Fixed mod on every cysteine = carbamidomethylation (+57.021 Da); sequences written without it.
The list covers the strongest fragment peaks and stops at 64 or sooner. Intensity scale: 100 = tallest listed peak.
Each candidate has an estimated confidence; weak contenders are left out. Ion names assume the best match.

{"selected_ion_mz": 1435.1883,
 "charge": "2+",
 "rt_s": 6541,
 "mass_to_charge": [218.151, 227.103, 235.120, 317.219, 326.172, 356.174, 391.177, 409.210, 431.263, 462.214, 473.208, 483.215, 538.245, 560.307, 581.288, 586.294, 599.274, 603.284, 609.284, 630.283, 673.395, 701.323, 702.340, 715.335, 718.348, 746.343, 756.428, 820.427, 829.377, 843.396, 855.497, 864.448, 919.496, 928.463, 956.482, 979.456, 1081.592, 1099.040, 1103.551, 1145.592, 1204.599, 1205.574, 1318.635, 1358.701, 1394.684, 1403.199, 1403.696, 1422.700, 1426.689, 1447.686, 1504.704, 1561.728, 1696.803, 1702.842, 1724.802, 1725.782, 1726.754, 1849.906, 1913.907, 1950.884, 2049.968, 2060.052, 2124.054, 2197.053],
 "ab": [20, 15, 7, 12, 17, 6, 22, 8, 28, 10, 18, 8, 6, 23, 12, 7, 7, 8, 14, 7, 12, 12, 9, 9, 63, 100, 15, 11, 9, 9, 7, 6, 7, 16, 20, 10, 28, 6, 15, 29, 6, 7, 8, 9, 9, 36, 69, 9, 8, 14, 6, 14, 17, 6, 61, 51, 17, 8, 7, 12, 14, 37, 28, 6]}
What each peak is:
* 218.151 = y2+
* 317.219 = y3+
* 431.263 = y4+
* 560.307 = y5+
* 673.395 = y6+
* 820.427 = y7+
* 919.496 = y8+
* 1145.592 = y10+
* 1422.700 = y13+
* 1913.907 = y17+
* 2124.054 = y19+
* 391.177 = b3+
* 538.245 = b4+
* 609.284 = b5+
* 746.343 = b6+
* 843.396 = b7+
* 956.482 = b8+
* 1103.551 = b9+
* 1204.599 = b10+
* 1318.635 = b11+
* 1447.686 = b12+
* 1504.704 = b13+
* 1561.728 = b14+
* 1724.802 = b15+
* 1950.884 = b17+
* 2049.968 = b18+
* 756.428 = y7-CH4SO+
* 855.497 = y8-CH4SO+
* 1081.592 = y10-CH4SO+
* 1358.701 = y13-CH4SO+
* 1702.842 = y16-CH4SO+
* 1849.906 = y17-CH4SO+
* 2060.052 = y19-CH4SO+
* 715.335 = b12-H2O++
* 581.288 = a5+
* 718.348 = a6+
* 1696.803 = a15+
* 1403.199 = parent-CH4SO++
* 1426.689 = parent-NH3++
* 227.103 = internal-PE
* 235.120 = internal-HP
* 326.172 = internal-PEV
* 356.174 = internal-FAH
* 462.214 = internal-GWFA
* 473.208 = internal-PEVM(ox)
* 586.294 = internal-PEVM(ox)I
* 1403.696 = parent-CH4SO++ isotope
Potential peptides:
  FGWFAHPIFTNEGGYPEVM(ox)IENVAK | 99%
Modified residues: oxidation on M19
Precursor mass error: +1.4 ppm
Taxon: Bombyx mori
Order not fixed by the main ion series: F1-W3, P16-E17, A24-K25

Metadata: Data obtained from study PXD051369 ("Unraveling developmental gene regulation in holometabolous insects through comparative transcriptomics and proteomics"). The sample was taken from Bombyx mori. The sample: material: whole animal; time: pupa, day 3 post-pupation; stage: pupa. The proteins underwent trypsin digestion. Fragment spectra were generated by HCD and measured on Orbitrap Exploris 480.